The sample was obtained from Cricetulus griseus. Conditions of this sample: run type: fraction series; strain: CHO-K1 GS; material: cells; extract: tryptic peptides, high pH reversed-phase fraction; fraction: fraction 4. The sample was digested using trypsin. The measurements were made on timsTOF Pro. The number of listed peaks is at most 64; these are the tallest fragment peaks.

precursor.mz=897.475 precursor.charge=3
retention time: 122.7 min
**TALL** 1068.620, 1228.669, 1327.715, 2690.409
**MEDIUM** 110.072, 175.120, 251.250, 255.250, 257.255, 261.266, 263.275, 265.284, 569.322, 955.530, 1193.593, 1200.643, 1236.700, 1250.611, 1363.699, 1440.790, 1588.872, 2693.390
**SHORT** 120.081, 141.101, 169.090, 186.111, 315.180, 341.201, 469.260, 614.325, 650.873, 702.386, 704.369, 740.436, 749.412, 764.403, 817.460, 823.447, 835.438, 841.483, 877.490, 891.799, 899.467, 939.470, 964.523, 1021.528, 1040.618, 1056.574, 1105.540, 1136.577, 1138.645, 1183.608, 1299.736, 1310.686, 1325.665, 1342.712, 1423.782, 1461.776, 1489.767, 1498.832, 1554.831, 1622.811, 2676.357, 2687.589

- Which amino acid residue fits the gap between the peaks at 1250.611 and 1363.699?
  The residue matching the gap of 113.088 is leucine or isoleucine (L/I), residue mass 113.084.

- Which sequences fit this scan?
  [+304.2071]-QHGITNLC[+57.0215]VIGGDGSLTGANVFR (confident)

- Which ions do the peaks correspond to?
  175.120 y1; 764.403 y7; 877.490 y8; 964.523 y9; 1021.528 y10; 1136.577 y11; 1193.593 y12; 1250.611 y13; 1363.699 y14; 1622.811 y16; 740.436 b4; 841.483 b5; 955.530 b6; 1068.620 b7; 1327.715 b9; 1440.790 b10; 749.412 b11++; 1554.831 b12; 835.438 b13++; 469.260 b6-H2O++; 1310.686 b9-NH3; 1423.782 b10-NH3; 1040.618 a7; 891.799 p-NH3+++; 2690.409 p; 110.072 imm(H); 120.081 imm(F)

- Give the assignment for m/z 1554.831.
  m/z 1554.831 is b12: the first 12 residues (QHGITNLCVIGG), charge 1+.

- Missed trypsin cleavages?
  No missed sites.

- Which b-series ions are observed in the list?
  b4, b5, b6, b7, b9, b10, b11, b12 and b13.

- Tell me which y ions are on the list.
  y1, y7, y8, y9, y10, y11, y12, y13, y14 and y16.